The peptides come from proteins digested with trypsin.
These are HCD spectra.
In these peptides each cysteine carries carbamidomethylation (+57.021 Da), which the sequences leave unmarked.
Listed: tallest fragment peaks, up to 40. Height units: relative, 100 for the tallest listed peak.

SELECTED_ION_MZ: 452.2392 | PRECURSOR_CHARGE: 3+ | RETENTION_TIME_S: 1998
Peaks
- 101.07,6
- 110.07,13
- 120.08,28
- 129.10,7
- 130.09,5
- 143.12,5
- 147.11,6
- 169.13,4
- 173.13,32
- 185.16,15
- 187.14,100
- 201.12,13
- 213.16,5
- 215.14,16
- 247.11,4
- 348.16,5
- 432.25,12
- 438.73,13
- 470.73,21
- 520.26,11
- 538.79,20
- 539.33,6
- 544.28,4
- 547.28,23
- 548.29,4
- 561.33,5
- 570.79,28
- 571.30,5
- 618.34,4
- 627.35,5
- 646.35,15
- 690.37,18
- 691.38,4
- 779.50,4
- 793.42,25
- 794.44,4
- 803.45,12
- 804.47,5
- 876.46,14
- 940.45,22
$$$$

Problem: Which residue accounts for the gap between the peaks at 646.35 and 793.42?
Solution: A gap of 147.07 fits phenylalanine (F), residue mass 147.07.

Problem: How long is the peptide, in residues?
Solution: Residue count: 11.

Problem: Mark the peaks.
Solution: 147.11 (y1), 432.25 (y3), 547.28 (y4), 646.35 (y5), 793.42 (y6), 940.45 (y7), 470.73 (y7^2), 520.26 (y8^2), 570.79 (y9^2), 215.14 (b2), 129.10 (y1-H2O), 130.09 (y1-NH3), 438.73 (y7-CH4SO^2), 538.79 (y9-CH4SO^2), 544.28 (b5-H2O), 187.14 (a2), 173.13 (internal TV-CO), 201.12 (internal TV), 247.11 (internal VM[Oxidation]), 120.08 (immonium F)

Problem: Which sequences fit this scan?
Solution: TLTVM[Oxidation]FVDERK
Est. probability: 99%

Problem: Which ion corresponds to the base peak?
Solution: The peak at m/z 187.14 belongs to a2, i.e. the first 2 residues (TL), charge 1+, minus CO.

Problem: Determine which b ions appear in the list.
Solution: b2.